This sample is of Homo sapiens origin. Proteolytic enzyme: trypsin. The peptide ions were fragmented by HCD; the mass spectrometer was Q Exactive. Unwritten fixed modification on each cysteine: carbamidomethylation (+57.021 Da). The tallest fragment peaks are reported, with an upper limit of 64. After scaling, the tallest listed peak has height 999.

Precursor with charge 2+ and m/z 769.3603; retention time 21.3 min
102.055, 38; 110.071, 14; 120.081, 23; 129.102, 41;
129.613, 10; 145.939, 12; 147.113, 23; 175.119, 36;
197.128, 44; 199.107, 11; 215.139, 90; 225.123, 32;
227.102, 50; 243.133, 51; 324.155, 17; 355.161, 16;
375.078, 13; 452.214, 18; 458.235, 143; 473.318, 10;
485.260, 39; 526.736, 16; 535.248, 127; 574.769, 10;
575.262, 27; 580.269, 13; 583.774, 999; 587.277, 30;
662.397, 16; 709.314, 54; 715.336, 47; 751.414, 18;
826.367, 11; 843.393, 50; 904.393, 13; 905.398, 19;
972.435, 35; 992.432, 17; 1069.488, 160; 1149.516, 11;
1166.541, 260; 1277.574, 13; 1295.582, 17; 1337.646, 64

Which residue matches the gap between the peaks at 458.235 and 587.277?
The spacing of 129.042 matches glutamate (E), whose residue mass is 129.043.

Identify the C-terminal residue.
It is arginine (R).

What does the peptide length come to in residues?
13 residues in total.

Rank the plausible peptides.
ELEPPEQQEPGER (confidence 99%)

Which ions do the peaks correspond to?
- y1 +R, 175.12
- y4 +PGE, 458.24
- y5 +E, 587.28
- y6 +Q, 715.34
- y7 +Q, 843.39
- y8 +E, 972.44
- y9 +P, 1069.49
- y9++, 535.25
- y10 +P, 1166.54
- y10++, 583.77
- y11 +E, 1295.58
- b2 +EL, 243.13
- y7-NH3, 826.37
- y9-NH3++, 526.74
- y10-NH3, 1149.52
- y10-H2O++, 574.77
- y10-NH3++, 575.26
- y11-H2O, 1277.57
- b2-H2O, 225.12
- a1, 102.06
- a2, 215.14
- int(EP-CO), 199.11
- int(EP), 227.10
- int(EPP), 324.16
- int(PEQ), 355.16
- int(PPEQ), 452.21
- int(PPEQQ), 580.27
- int(PPEQQE), 709.31

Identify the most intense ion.
The signal at m/z 583.774 is annotated y10++: the last 10 residues (PPEQQEPGER), charge 2+.

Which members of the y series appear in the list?
y1, y4, y5, y6, y7, y8, y9, y10 and y11.

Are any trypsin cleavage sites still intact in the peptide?
No.

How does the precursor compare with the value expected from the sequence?
Theory gives m/z 769.3601; the error is then +0.3 ppm.